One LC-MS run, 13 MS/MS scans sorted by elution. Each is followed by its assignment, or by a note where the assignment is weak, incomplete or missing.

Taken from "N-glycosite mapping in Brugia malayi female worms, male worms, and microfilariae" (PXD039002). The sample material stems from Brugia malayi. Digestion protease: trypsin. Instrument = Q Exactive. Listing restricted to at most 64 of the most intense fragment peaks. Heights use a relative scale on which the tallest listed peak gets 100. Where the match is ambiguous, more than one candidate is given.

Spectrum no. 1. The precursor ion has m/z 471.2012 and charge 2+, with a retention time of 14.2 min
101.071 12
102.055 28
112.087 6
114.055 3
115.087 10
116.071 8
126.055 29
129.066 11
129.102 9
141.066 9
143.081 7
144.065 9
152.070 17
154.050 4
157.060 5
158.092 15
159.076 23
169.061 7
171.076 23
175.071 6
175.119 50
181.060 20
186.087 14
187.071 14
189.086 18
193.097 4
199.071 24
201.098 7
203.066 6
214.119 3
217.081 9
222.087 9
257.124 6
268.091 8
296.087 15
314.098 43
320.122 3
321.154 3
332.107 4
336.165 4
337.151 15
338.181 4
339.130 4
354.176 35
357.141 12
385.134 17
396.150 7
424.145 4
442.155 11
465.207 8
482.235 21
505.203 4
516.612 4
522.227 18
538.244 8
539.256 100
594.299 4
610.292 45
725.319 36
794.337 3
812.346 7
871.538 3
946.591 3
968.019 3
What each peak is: no assignments
Peptide matches: unassigned
Observed mass: 940.388 Da

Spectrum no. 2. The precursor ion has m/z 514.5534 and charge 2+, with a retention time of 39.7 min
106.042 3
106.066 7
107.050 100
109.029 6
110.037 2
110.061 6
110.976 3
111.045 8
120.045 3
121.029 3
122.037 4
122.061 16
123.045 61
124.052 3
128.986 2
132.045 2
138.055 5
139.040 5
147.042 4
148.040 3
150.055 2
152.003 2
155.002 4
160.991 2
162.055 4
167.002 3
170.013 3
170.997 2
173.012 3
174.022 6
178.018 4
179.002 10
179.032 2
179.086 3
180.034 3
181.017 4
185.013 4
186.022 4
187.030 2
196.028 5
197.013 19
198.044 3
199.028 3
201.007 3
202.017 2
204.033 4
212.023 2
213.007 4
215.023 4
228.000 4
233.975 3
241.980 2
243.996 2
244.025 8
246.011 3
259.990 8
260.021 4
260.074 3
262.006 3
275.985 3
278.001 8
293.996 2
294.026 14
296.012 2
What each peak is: no assignments
Peptide matches: no confident match
Observed mass: 1027.092 Da

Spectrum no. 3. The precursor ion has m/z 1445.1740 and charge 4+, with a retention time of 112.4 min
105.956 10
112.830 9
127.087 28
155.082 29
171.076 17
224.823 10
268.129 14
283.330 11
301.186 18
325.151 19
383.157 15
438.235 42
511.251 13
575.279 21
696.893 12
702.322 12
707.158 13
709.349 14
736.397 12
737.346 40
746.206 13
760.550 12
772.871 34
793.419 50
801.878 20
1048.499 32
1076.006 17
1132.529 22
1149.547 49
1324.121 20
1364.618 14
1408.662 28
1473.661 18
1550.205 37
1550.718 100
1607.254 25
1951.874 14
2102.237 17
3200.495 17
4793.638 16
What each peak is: no assignments
Peptide matches: unknown
Observed mass: 5776.667 Da

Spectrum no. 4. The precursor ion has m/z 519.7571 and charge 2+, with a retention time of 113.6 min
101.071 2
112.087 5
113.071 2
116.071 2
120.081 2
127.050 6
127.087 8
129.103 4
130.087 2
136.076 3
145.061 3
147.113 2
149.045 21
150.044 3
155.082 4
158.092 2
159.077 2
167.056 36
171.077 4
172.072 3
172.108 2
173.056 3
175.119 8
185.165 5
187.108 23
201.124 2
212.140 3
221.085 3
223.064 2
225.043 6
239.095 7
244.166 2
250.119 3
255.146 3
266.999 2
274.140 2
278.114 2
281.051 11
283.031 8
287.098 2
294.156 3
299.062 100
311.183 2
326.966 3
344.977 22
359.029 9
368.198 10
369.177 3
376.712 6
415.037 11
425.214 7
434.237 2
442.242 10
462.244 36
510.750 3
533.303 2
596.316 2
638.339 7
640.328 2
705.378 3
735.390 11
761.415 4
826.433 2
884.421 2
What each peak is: no assignments
Peptide matches: none found
Observed mass: 1037.500 Da

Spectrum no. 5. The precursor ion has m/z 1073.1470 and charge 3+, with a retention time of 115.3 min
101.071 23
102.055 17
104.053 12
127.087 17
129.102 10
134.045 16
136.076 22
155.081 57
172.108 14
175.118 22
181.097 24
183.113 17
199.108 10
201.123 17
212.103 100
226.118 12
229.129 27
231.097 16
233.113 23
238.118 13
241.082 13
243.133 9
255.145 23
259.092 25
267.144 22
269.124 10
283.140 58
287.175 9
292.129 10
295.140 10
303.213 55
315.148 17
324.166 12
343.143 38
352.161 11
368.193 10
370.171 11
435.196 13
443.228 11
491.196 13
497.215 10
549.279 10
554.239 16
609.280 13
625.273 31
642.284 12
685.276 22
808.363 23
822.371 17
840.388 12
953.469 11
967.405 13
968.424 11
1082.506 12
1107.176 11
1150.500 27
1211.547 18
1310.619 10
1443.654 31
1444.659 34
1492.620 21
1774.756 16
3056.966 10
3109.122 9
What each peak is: 134.045 (y1), 233.113 (y2), 491.196 (y4), 1443.654 (y16), 808.363 (b8), 1150.500 (b12), 1492.620 (b16), 1774.756 (b20), 101.071 (immonium Q), 102.055 (immonium E), 104.053 (immonium M), 136.076 (immonium Y), 1444.659 (y16 13C)
Peptide matches:
1. LYQSAGGMPGGMPGGMPGGAPGAGSTGGGPTIEEVD [possible]
Observed mass: 3216.419 Da

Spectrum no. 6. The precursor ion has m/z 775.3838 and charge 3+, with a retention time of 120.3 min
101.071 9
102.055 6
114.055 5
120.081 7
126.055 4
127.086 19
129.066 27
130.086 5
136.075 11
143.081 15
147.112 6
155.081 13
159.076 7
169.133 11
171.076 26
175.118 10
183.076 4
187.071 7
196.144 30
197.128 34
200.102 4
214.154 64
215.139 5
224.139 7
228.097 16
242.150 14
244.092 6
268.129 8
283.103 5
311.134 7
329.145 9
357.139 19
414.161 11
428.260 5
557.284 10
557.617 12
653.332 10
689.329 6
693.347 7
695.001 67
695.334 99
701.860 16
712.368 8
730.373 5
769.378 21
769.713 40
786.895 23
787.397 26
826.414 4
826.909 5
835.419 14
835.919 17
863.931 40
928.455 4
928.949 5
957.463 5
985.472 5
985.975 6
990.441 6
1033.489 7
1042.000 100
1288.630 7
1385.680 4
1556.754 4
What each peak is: no assignments
Peptide matches: unidentified
Observed mass: 2323.130 Da

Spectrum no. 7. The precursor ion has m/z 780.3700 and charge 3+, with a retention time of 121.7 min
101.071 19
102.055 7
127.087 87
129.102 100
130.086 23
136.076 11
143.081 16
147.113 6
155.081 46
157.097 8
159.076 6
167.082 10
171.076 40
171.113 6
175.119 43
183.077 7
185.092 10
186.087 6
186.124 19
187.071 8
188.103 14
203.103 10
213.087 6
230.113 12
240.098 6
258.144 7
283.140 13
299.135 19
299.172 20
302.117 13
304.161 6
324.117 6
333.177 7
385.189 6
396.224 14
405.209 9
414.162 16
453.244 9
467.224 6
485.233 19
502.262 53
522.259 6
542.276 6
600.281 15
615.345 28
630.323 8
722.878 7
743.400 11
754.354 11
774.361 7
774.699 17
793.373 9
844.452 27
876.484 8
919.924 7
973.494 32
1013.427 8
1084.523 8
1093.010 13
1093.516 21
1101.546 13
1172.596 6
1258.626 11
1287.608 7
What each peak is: no assignments
Peptide matches: not identified
Observed mass: 2338.088 Da

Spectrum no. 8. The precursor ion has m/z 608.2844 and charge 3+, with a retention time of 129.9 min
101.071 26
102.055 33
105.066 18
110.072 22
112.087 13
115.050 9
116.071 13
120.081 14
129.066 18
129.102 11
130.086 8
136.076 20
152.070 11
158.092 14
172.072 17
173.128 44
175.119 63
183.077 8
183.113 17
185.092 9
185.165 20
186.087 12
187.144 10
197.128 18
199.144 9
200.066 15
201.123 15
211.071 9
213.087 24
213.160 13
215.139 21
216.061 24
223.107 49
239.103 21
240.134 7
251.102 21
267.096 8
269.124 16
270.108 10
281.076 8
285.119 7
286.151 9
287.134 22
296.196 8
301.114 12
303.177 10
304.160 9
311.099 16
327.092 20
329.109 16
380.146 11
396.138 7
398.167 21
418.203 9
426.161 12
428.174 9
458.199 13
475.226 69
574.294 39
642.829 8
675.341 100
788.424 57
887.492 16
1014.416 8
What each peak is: no assignments
Peptide matches: no reliable match
Observed mass: 1821.831 Da

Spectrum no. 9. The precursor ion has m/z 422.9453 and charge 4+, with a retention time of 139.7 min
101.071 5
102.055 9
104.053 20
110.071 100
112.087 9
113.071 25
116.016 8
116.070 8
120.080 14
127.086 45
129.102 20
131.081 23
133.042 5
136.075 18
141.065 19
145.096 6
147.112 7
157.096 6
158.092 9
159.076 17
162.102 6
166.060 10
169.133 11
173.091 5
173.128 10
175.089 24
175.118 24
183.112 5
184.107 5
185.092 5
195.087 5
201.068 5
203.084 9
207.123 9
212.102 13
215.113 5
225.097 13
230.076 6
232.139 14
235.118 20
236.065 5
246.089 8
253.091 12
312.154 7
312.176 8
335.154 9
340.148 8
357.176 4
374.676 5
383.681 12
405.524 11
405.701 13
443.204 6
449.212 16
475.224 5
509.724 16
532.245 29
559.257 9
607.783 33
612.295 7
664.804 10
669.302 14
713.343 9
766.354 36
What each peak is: no assignments
Peptide matches: not identified
Observed mass: 1687.752 Da

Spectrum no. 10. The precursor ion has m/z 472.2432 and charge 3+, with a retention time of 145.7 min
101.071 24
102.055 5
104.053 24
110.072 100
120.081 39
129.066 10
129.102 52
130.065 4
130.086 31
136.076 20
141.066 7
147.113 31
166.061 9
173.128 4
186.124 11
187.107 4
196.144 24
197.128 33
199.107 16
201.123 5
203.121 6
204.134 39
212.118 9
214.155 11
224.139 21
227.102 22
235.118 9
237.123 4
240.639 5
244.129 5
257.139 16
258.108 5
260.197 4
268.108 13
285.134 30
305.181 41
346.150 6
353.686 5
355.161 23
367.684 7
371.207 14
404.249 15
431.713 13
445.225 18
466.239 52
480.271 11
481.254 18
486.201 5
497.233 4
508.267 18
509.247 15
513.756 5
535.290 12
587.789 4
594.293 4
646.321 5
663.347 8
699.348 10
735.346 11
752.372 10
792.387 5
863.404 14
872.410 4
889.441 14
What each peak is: 147.113 (y1), 204.134 (y2), 305.181 (y3), 404.249 (y4), 535.290 (y5), 663.347 (y6), 792.387 (y7), 889.441 (y8), 445.225 (y8 2+), 513.756 (y9 2+), 752.372 (b6), 129.102 (y1-H2O), 130.086 (y1-NH3), 186.124 (y2-H2O), 187.107 (y2-NH3), 646.321 (y6-NH3), 872.410 (y8-NH3), 224.139 (b2-H2O), 371.207 (b3-H2O), 508.267 (b4-H2O), 509.247 (b4-NH3), 735.346 (b6-NH3), 367.684 (b6-H2O 2+), 863.404 (b7-NH3), 431.713 (b7-H2O 2+), 497.233 (b8-H2O 2+), 101.071 (a1), 214.155 (a2), 466.239 (prec-H2O 3+), 173.128 (internal VT-CO), 199.107 (internal PE-CO), 201.123 (internal VT), 227.102 (internal PE), 235.118 (internal HP), 257.139 (internal FH-CO), 258.108 (internal EQ), 285.134 (internal FH), 355.161 (internal PEQ), 486.201 (internal PEQM), 102.055 (immonium E), 104.053 (immonium M), 110.072 (immonium H), 120.081 (immonium F)
Peptide matches:
1. QLFHPEQMVTGK [confident]
PTMs: none
Formula: C63H99N17O18S
Matched intensity: 79%
Observed mass: 1413.708 Da
Order not fixed by the main ion series: Q1-F3

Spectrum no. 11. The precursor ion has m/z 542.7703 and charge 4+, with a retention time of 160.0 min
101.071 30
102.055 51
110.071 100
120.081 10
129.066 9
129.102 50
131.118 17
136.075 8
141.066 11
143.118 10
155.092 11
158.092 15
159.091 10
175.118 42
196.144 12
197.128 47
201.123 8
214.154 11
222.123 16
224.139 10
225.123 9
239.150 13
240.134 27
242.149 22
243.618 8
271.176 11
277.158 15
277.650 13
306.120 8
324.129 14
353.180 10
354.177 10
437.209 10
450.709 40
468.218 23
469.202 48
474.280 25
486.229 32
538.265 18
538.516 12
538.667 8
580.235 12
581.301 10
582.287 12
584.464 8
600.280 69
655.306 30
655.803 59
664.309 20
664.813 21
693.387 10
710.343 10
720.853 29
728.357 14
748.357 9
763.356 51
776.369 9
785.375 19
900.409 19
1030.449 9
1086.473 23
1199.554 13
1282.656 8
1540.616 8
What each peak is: no assignments
Peptide matches: unidentified
Observed mass: 2167.052 Da

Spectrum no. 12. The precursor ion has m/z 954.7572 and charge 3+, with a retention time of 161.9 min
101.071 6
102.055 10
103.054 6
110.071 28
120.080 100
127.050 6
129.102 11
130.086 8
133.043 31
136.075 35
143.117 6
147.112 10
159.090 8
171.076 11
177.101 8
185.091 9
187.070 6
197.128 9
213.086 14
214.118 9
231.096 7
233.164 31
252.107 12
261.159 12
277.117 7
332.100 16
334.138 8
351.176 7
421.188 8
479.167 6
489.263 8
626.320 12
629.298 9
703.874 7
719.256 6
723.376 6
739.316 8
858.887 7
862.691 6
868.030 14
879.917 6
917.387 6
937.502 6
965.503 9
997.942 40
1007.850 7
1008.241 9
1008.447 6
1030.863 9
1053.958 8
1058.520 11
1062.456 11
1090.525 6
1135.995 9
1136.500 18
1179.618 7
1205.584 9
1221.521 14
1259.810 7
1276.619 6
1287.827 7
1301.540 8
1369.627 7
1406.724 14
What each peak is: 147.112 (y1), 489.263 (y4), 626.320 (y5), 1058.520 (y9), 1205.584 (y10), 1276.619 (y11), 997.942 (y17 2+), 1062.456 (y18 2+), 1135.995 (y19 2+), 1221.521 (y21 2+), 1301.540 (y22 2+), 868.030 (y22 3+), 261.159 (b2), 421.188 (b3), 739.316 (b6), 129.102 (y1-H2O), 130.086 (y1-NH3), 1053.958 (y18-NH3 2+), 233.164 (a2), 185.091 (internal PD-CO), 187.070 (internal DA), 213.086 (internal PD), 214.118 (internal NV), 252.107 (internal HN), 277.117 (internal FE), 332.100 (internal C[Carbamidomethyl]GN), 334.138 (internal DAF), 351.176 (internal VHN), 479.167 (internal FC[Carbamidomethyl]GN), 719.256 (internal PDYNND), 102.055 (immonium E), 110.071 (immonium H), 120.080 (immonium F), 133.043 (immonium C(cam)), 136.075 (immonium Y), 1136.500 (y19 2+ 13C)
Peptide matches:
1. LFC[Carbamidomethyl]GNFEPDYNNDAFGEFVHNVEK [probable]
PTMs: carbamidomethylation on C3
Formula: C129H176N32O41S
Matched intensity: 73%
Observed mass: 2861.250 Da
Order not fixed by the main ion series: L1-F2, G4-N5, P8-D13, G16-V19, N21-E23

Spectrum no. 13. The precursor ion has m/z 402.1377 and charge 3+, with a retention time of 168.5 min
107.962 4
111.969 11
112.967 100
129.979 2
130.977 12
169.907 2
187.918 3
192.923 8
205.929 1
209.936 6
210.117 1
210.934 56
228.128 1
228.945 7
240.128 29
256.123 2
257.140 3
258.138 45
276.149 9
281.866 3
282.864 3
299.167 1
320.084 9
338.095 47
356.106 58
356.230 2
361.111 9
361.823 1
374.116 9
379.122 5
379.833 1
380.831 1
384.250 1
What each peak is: no assignments
Peptide matches: none found
Observed mass: 1203.391 Da